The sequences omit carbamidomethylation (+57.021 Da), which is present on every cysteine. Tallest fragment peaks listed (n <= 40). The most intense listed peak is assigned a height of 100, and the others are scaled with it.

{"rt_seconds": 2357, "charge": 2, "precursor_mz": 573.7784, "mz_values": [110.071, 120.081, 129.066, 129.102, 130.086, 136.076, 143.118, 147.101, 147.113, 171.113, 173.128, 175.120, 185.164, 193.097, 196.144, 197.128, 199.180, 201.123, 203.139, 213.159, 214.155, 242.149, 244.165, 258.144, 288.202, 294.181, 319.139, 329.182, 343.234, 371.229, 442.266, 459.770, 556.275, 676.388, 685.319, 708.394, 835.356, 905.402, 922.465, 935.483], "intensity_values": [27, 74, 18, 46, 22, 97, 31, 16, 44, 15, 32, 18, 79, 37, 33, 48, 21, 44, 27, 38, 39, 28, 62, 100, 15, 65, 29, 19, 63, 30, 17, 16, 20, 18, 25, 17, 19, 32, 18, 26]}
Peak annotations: 147.11 y1+ +K | 294.18 y2+ +F | 556.28 y4+ +FD | 685.32 y5+ +E | 905.40 y7+ +GY | 242.15 b2+ +QI | 129.10 y1-H2O+ | 130.09 y1-NH3+ | 835.36 b7-H2O+ | 214.16 a2+ | 120.08 imm F | 136.08 imm Y
Peptide call: QIGYEFDFK
Assignment confidence: almost certain
Chemical formula: C55H75N11O16; Theoretical neutral mass: 1145.5393 Da; Precursor error: +2.5 ppm; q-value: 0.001; Residues the ladder does not order: Q1-I2, G3-Y4, F6-D7

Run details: Organism of origin: Arabidopsis thaliana. The sample: material: anthers; time: flower stage 12-15; genotype: QQS overexpression (35S:QQS-GFP); extract: anti-GFP immunoprecipitation. Enzyme: trypsin. Mass spectrometer LTQ, fragmentation HCD.